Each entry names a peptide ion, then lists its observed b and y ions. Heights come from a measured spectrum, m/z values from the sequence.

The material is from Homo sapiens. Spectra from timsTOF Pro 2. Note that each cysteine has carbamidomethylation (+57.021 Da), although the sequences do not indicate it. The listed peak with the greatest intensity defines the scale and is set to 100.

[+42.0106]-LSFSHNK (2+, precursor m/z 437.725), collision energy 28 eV
243.1339	22	b2
261.1557	64	y2
390.2024	40	b3
398.2146	39	y3
485.2467	86	y4
614.2933	100	b5

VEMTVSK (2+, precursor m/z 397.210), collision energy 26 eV
234.1448	38	y2
333.2133	49	y3
434.2609	100	y4
461.2065	24	b4
565.3014	43	y5
647.3069	37	b6
694.3440	73	y6

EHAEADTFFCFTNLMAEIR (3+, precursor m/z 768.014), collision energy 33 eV
288.2030	58	y2
417.2456	15	y3
488.2827	44	y4
524.7222	100	b9++
619.3232	33	y5
678.2717	52	b11++
754.3002	15	b7
842.3590	51	b14++
846.4502	35	y7
901.3687	31	b8
947.4979	69	y8
1048.4370	12	b9

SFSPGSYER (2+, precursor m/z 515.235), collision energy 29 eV
235.1077	35	b2
322.1397	22	b3
467.2249	15	y3
554.2569	34	y4
563.2460	14	b6
611.2784	67	y5
708.3311	100	y6
795.3632	56	y7

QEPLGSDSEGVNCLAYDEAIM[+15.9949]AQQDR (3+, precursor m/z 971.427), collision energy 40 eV
290.1459	27	y2
355.1612	8	b3
382.6714	36	y6++
418.2045	30	y3
439.2134	47	y7++
468.2453	43	b4
474.7320	36	y8++
525.2667	20	b5
539.2533	39	y9++
546.2631	49	y4
596.7668	20	y10++
612.2988	23	b6
617.3002	100	y5
678.2985	19	y11++
713.8170	18	y12++
764.3356	19	y6
814.3577	30	b8
850.3743	33	y14++
877.4196	36	y7
907.3958	20	y15++
948.4567	29	y8
1000.4218	10	b10
1077.4994	17	y9
1099.4902	36	b11
1192.5262	30	y10
1486.6478	8	b14

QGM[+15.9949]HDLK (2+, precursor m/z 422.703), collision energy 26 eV
260.1969	48	y2
333.1227	55	b3
375.2238	42	y3
512.2827	43	y4
585.2086	100	b5
698.2927	23	b6

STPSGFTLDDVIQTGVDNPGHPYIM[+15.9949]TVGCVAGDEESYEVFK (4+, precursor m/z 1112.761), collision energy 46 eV
286.1397	54	b3
373.1718	94	b4
393.2496	43	y3
637.2828	44	y11++
678.3093	46	b7
685.3555	37	y5
686.8170	39	y12++
766.8323	43	y13++
772.3876	50	y6
791.3934	61	b8
1021.4473	100	b10
1030.4728	22	y8
1200.0612	41	b23++
1202.5211	39	y10
1233.5997	20	b12
1301.0854	80	y23++
1372.6267	20	y12

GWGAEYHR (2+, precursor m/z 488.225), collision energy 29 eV
244.1080	14	b2
301.1295	6	b3
312.1779	14	y2
475.2412	7	y3
604.2838	41	y4
675.3209	30	y5
732.3423	100	y6

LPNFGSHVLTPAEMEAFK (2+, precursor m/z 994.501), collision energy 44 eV
294.1812	100	y2
365.2183	83	y3
616.3090	29	b6
753.3679	60	b7
852.4363	29	b8
922.4339	79	y8
1023.4816	24	y9
1066.5680	64	b10

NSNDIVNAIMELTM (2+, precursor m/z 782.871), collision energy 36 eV
251.1060	80	y2
364.1901	93	y3
431.1521	89	b4
493.2327	18	y4
544.2361	100	b5
643.3046	60	b6
737.3572	38	y6
757.3475	44	b7
828.3846	67	b8
941.4687	55	b9

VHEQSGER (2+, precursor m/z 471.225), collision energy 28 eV
237.1346	97	b2
366.1772	83	b3
448.2150	100	y4
576.2736	38	y5
705.3162	45	y6

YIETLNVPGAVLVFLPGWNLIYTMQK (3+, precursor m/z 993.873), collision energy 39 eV
277.1547	55	b2
406.2119	85	y3
507.2596	37	y4
620.3290	61	b5
670.3229	74	y5
675.8474	95	y11++
732.3894	94	y12++
734.3719	35	b6
783.4069	50	y6
833.4404	100	b7
930.4931	18	b8
1058.5516	40	b10
1157.6201	50	b11

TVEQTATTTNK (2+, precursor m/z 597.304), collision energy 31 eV
201.1234	56	b2
261.1557	49	y2
330.1660	26	b3
362.2034	45	y3
458.2245	42	b4
463.2511	68	y4
559.2722	46	b5
564.2988	73	y5
630.3093	14	b6
635.3359	46	y6
731.3570	23	b7
736.3835	87	y7
864.4421	100	y8
993.4847	98	y9

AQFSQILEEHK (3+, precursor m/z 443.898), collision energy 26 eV
284.1717	21	y2
413.2143	100	y3
542.2569	55	y4
655.3409	83	y5
768.4250	19	y6